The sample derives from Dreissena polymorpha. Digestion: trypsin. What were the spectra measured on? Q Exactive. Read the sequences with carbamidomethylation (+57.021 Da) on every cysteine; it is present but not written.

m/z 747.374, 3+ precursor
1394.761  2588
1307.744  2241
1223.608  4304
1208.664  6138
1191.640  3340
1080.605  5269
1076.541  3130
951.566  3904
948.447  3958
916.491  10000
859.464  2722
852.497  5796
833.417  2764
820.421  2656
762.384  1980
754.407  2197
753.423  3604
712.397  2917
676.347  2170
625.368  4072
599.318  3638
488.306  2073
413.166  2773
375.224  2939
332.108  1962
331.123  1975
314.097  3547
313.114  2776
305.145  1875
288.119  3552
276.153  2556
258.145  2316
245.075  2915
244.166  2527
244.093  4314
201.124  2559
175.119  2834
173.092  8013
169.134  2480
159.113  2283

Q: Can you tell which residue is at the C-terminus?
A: Lysine, K.

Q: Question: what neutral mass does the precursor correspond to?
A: 2239.100 Da, i.e. (m/z − 1.00728) × 3.

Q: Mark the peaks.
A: 276.153 is y2 | 375.224 is y3 | 488.306 is y4 | 625.368 is y5 | 753.423 is y6 | 852.497 is y7 | 951.566 is y8 | 1080.605 is y9 | 1208.664 is y10 | 1307.744 is y11 | 1394.761 is y12 | 173.092 is b2 | 288.119 is b3 | 258.145 is y2-18 | 1191.640 is y10-17 | 244.093 is internal DQ | 245.075 is internal DE | 313.114 is internal DQS-18 | 314.097 is internal DES-18 | 331.123 is internal DQS | 332.108 is internal DES

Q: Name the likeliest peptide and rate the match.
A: TADQSVDESVQEVVQHLVEK
Confidence in the match: very high, 99%

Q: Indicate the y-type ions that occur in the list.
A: y2, y3, y4, y5, y6, y7, y8, y9, y10, y11 and y12.

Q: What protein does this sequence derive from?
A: Uncharacterized protein (DPMN_027140, A0A9D4LU75), residues 187 to 206.